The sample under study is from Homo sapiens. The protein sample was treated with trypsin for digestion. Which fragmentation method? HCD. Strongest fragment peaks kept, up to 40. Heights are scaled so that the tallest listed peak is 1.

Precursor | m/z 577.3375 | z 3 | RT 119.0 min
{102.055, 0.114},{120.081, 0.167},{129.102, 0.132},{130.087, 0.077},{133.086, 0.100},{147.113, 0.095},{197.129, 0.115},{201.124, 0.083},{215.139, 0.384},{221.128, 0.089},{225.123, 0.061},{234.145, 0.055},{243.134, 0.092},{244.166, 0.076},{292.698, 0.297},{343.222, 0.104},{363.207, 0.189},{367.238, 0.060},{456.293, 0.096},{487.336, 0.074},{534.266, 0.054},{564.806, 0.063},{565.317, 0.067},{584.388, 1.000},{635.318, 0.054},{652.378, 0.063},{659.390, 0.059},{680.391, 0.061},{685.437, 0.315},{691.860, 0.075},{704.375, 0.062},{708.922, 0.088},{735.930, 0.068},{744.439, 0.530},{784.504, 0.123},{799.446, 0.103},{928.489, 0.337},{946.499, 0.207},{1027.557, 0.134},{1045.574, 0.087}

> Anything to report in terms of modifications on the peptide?
The answer is no.

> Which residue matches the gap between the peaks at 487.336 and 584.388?
A difference of 97.052 is observed; it matches proline (P), residue mass 97.053.

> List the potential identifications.
- ELAVRTFEVTPIRAK (99%)

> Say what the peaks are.
mz,ion
102.055,a1
120.081,F immonium
129.102,y1-H2O
130.087,y1-NH3
147.113,y1
201.124,y2-NH3
215.139,a2
225.123,b2-H2O
243.134,b2
292.698,y5++
343.222,y6++
487.336,y4
534.266,internal RTFE
564.806,b10-H2O++
584.388,y5
652.378,b6-H2O
659.390,y11++
685.437,y6
708.922,y12++
735.930,y13-NH3++
744.439,y13++
784.504,y7
799.446,b7-H2O
928.489,b8-H2O
946.499,b8
1027.557,b9-H2O
1045.574,b9

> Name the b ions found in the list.
b2, b8 and b9.

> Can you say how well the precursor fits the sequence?
The calculated value is m/z 577.3368, and the resulting error is +1.2 ppm.

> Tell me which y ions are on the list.
y1, y4, y5, y6, y7, y11, y12 and y13.